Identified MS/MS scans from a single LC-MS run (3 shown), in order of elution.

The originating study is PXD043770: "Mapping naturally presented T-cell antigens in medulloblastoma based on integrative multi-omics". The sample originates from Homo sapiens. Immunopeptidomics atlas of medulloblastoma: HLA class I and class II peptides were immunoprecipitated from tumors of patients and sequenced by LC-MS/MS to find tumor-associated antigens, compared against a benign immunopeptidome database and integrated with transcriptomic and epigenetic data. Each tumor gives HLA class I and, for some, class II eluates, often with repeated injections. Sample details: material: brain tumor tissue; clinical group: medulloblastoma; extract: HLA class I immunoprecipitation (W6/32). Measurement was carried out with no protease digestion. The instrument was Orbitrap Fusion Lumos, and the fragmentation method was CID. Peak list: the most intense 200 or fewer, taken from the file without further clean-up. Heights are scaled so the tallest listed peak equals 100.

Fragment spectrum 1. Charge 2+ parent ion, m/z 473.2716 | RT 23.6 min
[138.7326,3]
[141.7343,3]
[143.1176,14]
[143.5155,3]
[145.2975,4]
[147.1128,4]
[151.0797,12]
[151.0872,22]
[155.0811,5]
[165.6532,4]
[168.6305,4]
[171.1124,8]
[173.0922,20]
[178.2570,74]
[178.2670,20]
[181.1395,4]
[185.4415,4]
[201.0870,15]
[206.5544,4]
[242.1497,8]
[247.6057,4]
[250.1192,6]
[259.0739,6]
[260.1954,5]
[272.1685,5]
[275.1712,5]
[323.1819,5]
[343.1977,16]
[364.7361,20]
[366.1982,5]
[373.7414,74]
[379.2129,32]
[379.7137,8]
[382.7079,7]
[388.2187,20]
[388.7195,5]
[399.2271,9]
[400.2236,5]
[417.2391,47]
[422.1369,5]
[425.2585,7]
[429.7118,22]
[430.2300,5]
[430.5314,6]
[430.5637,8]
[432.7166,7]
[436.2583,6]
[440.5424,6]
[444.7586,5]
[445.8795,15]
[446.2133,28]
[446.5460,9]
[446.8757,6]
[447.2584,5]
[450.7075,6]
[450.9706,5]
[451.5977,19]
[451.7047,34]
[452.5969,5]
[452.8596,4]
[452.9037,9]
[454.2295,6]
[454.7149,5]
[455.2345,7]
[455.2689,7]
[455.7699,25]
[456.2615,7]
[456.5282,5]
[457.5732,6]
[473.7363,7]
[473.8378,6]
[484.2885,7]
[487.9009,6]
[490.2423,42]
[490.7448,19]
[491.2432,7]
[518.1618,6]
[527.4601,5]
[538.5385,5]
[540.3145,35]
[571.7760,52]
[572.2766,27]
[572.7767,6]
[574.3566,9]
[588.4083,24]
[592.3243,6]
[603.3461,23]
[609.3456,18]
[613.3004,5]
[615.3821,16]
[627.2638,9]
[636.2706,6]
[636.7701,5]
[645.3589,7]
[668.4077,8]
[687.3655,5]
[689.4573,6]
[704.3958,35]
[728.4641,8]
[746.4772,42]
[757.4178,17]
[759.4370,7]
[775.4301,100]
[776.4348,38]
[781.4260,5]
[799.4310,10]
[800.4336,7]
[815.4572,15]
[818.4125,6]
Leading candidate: AVATSQLQK
Certainty: 99%
Alternatives: n/a
Share of listed intensity explained: 25%
Protein: E3 ubiquitin-protein ligase SHPRH (SHPRH, Q149N8)
Residues the ladder does not order: A1-V2, Q6-L7
Annotation:
- 143.1176: a2+
- 147.1128: y1+
- 171.1124: b2+
- 242.1497: b3+
- 275.1712: y2+
- 343.1977: b4+
- 379.2129: y7-H2O++
- 379.7137: y7-H2O++ iso1
- 388.2187: y7++
- 388.7195: y7++ iso1
- 430.2300: b5+
- 603.3461: y5+
- 687.3655: y6-NH3+
- 704.3958: y6+
- 757.4178: y7-H2O+
- 775.4301: y7+
- 776.4348: y7+ iso1
- 781.4260: b8-H2O+
- 799.4310: b8+
- 800.4336: b8+ iso1
Looks chimeric with: AEGTLSKKL/2 at m/z 473.78, with b2+ 201.0870, y2+ 260.1954, y5+ 588.4083, y6+ 689.4573, y7+ 746.4772, b8+ 815.4572

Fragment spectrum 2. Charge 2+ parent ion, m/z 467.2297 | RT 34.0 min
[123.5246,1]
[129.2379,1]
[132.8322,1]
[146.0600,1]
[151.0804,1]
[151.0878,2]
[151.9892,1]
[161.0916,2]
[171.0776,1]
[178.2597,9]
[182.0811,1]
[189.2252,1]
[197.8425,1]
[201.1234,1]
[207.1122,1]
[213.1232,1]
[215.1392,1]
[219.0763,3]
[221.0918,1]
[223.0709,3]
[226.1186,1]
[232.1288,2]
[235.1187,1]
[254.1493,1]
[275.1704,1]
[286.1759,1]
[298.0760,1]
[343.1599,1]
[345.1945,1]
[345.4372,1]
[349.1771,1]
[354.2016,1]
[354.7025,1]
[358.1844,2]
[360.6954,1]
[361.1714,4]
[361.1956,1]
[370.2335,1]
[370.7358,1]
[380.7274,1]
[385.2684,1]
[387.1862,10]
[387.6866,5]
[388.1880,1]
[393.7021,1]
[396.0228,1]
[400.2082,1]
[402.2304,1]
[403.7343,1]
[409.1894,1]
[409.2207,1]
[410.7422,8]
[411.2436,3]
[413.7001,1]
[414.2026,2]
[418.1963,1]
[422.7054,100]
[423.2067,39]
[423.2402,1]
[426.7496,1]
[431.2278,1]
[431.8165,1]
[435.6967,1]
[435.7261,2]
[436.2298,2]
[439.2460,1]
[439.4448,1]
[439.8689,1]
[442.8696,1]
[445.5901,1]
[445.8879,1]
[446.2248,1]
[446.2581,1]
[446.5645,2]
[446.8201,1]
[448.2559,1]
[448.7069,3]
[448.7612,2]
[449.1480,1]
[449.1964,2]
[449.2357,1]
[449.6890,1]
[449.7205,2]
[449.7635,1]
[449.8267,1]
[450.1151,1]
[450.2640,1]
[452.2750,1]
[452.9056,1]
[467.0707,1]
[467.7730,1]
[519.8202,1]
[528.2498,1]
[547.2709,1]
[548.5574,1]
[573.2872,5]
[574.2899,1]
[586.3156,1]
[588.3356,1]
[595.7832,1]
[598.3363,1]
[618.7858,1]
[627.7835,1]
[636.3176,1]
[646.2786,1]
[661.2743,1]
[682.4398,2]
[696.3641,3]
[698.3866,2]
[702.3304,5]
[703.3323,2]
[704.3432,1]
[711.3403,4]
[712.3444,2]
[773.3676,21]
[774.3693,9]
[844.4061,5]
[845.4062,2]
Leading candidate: [Acetyl]-SEKSVEAAA
Certainty: 95%
Alternatives: n/a
Share of listed intensity explained: 65%
Protein: Parathymosin (PTMS, P20962)
Residues the ladder does not order: S1-K3, S4-V5
Annotation:
- 161.0916: y2+
- 232.1288: y3+
- 343.1599: y4-H2O+
- 361.1714: y4+
- 387.1862: b3+
- 388.1880: b3+ iso1
- 393.7021: y8-H2O++
- 413.7001: b8-H2O++
- 422.7054: b8++
- 423.2067: b8++ iso1
- 547.2709: y6+
- 573.2872: b5+
- 574.2899: b5+ iso1
- 702.3304: b6+
- 703.3323: b6+ iso1
- 773.3676: b7+
- 774.3693: b7+ iso1
- 844.4061: b8+
- 845.4062: b8+ iso1

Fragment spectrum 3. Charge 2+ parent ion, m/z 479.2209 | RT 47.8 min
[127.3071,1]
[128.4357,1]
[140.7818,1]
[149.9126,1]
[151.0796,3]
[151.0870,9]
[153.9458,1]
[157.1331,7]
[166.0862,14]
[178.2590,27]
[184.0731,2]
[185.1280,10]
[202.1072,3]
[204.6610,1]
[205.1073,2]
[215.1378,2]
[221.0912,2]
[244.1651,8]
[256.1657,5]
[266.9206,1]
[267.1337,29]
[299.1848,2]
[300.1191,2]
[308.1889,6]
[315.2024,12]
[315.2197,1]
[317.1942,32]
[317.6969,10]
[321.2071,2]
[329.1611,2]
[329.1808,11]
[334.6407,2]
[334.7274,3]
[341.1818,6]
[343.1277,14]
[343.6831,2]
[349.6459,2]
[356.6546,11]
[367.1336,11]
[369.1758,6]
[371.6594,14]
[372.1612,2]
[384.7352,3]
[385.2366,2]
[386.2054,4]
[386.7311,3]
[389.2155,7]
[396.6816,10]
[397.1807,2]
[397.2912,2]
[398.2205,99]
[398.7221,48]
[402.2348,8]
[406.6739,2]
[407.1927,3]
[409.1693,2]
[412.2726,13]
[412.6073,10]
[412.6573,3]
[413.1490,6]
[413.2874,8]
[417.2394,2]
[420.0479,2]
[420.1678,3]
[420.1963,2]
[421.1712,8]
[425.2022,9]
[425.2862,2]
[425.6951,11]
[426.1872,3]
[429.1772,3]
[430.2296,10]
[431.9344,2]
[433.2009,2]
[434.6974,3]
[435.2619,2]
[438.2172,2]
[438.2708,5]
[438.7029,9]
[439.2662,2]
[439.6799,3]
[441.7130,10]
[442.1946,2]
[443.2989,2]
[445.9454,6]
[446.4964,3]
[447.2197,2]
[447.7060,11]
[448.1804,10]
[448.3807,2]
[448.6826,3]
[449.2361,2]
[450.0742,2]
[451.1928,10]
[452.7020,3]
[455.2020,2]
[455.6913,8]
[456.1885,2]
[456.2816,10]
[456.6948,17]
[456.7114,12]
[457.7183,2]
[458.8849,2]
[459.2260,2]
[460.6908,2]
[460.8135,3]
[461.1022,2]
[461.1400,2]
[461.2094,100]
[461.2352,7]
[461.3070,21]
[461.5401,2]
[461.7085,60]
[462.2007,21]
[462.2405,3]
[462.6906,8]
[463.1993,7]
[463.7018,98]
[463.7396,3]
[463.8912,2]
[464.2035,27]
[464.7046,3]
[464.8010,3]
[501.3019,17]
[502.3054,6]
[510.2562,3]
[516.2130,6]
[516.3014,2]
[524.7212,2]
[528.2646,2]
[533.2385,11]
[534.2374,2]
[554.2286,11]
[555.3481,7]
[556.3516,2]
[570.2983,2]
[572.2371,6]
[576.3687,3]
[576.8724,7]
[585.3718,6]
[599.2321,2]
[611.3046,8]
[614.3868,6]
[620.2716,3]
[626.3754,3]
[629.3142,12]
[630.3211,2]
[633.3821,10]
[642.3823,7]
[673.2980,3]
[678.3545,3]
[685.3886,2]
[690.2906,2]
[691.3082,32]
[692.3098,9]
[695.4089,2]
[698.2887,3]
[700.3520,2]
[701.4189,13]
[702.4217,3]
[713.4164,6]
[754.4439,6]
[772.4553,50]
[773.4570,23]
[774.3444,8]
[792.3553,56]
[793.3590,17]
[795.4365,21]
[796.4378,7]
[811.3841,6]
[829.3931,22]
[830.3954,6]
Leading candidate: QSAVM[Oxidation]SATF
Certainty: 99%
Alternatives: n/a
Share of listed intensity explained: 15%
Protein: Cytoplasmic dynein 1 intermediate chain 2 (DYNC1I2, Q13409)
Residues the ladder does not order: Q1-V4
Annotation:
- 166.0862: y1+
- 267.1337: y2+
- 369.1758: b4-NH3+
- 386.2054: b4+
- 407.1927: y4-H2O+
- 425.2022: y4+
- 447.2197: p-CH4SO++
- 516.2130: b5-NH3+
- 533.2385: b5+
- 534.2374: b5+ iso1
- 554.2286: y5-H2O+
- 572.2371: y5+
- 620.2716: b6+
- 673.2980: b7-H2O+
- 691.3082: b7+
- 692.3098: b7+ iso1
- 774.3444: b8-H2O+
- 792.3553: b8+
- 793.3590: b8+ iso1
Looks chimeric with: ALASLVSAPK/2 at m/z 478.79, with b2+ 185.1280, y2+ 244.1651, b3+ 256.1657, y3+ 315.2024, y4+ 402.2348, b5+ 456.2816, y5+ 501.3019, b6+ 555.3481, y6+ 614.3868, b7+ 642.3823, y7+ 701.4189, b8+ 713.4164, y8+ 772.4553